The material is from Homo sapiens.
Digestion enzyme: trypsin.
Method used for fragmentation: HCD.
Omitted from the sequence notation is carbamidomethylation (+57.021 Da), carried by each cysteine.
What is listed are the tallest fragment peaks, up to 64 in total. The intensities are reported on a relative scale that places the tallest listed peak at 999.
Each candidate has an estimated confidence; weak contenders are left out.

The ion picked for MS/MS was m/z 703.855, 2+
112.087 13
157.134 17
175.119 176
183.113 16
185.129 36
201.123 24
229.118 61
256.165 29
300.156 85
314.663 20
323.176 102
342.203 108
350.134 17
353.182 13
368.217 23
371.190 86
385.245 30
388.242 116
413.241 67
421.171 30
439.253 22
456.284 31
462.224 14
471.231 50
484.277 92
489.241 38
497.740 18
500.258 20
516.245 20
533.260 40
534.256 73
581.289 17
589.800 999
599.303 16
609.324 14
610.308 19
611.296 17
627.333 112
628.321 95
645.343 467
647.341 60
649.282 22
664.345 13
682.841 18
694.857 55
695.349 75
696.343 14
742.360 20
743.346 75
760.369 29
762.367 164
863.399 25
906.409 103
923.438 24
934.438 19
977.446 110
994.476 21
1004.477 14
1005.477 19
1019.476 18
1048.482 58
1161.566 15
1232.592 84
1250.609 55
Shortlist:
- LDLAAYDQEGRR, 99%
PTMs: none; Theoretical neutral mass: 1405.6950 Da; Share of listed intensity explained: 84%; Bonds covered: 8 of 11; Source protein: Nuclear pore membrane glycoprotein 210 (NUP210, Q8TEM1); Taxon: Homo sapiens; Order taken from the database: L1-D2, Q8-E9, G10-R11
Ions assigned: [(112.087, "Imm-R-17"), (157.134, "internal-LA-28"), (175.119, "y1"), (185.129, "internal-LA"), (201.123, "a2"), (229.118, "b2"), (256.165, "internal-LAA"), (300.156, "internal-DLA"), (342.203, "b3"), (350.134, "internal-AYD"), (385.245, "a4"), (388.242, "y3"), (413.241, "b4"), (421.171, "internal-AAYD"), (456.284, "a5"), (462.224, "y7^2+"), (471.231, "internal-QEGR"), (484.277, "b5"), (497.740, "y8^2+"), (500.258, "y4-17"), (533.260, "y9^2+"), (581.289, "y10-17^2+"), (589.800, "y10^2+"), (627.333, "y5-18"), (628.321, "y5-17"), (645.343, "y5"), (647.341, "b6"), (694.857, "parent-18^2+"), (695.349, "parent-17^2+"), (742.360, "y6-18"), (743.346, "y6-17"), (760.369, "y6"), (762.367, "b7"), (906.409, "y7-17"), (923.438, "y7"), (977.446, "y8-17"), (994.476, "y8"), (1019.476, "b9"), (1048.482, "y9-17"), (1161.566, "y10-17"), (1232.592, "b11")]